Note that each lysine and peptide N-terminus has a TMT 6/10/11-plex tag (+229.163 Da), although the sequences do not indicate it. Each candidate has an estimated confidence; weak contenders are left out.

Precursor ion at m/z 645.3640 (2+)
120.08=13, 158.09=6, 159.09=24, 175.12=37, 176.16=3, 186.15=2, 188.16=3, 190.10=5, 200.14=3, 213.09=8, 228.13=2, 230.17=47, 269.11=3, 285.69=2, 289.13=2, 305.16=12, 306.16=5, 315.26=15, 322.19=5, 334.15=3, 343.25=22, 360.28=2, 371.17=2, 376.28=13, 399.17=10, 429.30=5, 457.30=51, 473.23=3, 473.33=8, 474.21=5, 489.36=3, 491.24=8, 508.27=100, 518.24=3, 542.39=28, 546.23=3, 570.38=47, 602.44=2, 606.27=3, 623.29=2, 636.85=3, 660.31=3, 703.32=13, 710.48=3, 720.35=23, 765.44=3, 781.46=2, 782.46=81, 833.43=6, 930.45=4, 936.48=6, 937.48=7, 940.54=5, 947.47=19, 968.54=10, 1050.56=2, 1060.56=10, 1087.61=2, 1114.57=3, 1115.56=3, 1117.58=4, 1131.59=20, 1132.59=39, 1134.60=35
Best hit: LNIPDWFR - confident
PTMs: only the fixed ones
Formula: C59[13C]4H93N14[15N]O14
Calculated monoisotopic mass: 1288.7131 Da
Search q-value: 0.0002
Precursor neutral mass: 1288.713 Da
Fragment assignments:
y_3: 508.27
b_5: 782.46
b_2: 457.30
b_3: 570.38
tag ion: 230.17
y_1: 175.12
a_3: 542.39
imm(W): 159.09
y_5: 720.35
b_1: 343.25
y_7: 947.47
a_1: 315.26
y_5-NH3: 703.32
imm(F): 120.08
y_2-NH3: 305.16
b_6: 968.54
int(PDW): 399.17
int(PD): 213.09
y_3-NH3: 491.24
y_1-NH3: 158.09
y_6: 833.43
y_2: 322.19
a_6: 940.54
int(WF-CO): 306.16
a_2: 429.30
y_7-NH3: 930.45
int(PDWF): 546.23
b_5-NH3: 765.44
p-NH3++: 636.85
y_4-NH3: 606.27
int(WF): 334.15
int(NI-CO): 200.14
int(NI): 228.13
y_4: 623.29

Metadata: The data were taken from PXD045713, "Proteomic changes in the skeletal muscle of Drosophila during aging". Species of origin: Drosophila melanogaster. Thoraces (50 per sample) homogenised in 8 M urea, LysC/trypsin digestion, TMT 10-plex labelling, pooled, basic pH reverse-phase fractionation, acidic pH C18 nanoLC-MS/MS on Orbitrap Fusion, data-dependent HCD. Sample details: run type: fraction series; strain: w1118; material: thorax (skeletal muscle), male; mixed conditions: age 1 week and 8 weeks; fraction: 14. Digest: trypsin. The spectra come from Orbitrap Fusion, and fragmentation was by HCD.